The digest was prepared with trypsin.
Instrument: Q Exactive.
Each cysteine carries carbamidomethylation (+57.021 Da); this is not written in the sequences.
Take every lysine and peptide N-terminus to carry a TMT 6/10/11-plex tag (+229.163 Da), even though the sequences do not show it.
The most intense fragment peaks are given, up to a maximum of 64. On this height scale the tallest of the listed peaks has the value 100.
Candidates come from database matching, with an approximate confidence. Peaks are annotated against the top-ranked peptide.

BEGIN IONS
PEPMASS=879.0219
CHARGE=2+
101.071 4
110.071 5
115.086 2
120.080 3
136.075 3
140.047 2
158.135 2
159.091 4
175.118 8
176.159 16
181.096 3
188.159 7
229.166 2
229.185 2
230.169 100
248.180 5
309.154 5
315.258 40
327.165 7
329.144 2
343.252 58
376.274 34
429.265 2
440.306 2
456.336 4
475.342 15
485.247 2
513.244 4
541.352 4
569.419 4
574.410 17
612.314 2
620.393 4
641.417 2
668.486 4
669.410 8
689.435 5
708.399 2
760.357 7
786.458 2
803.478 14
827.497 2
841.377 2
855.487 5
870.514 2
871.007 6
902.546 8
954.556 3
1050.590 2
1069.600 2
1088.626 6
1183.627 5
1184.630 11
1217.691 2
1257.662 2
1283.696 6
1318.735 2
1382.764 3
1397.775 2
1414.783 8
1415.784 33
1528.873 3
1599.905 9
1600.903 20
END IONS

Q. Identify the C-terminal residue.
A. Residue: lysine (K).

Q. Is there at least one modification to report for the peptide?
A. None.

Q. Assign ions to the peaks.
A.
- 376.274: y1 +K
- 475.342: y2 +V
- 574.410: y3 +V
- 689.435: y4 +D
- 803.478: y5 +N
- 902.546: y6 +V
- 1088.626: y7 +W
- 1414.783: y10 +PTQ
- 343.252: b1 +L
- 440.306: b2 +P
- 541.352: b3 +T
- 669.410: b4 +Q
- 855.487: b5 +W
- 954.556: b6 +V
- 1183.627: b8 +ND
- 786.458: y5-NH3
- 1050.590: b7-H2O
- 315.258: a1
- 641.417: a4
- 827.497: a5
- 309.154: int PTQ-H2O
- 327.165: int PTQ
- 329.144: int VND
- 513.244: int PTQW
- 612.314: int PTQWV
- 101.071: immonium Q
- 159.091: immonium W
- 230.169: tag ion

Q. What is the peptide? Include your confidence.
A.
* LPTQWVNDVVK (confidence 99%)

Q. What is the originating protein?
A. Deoxyribodipyrimidine photo-lyase (NEMVEDRAFT_v1g163561, A7RWM4), residues 51 to 61; it is shared, with other genes numbering 1.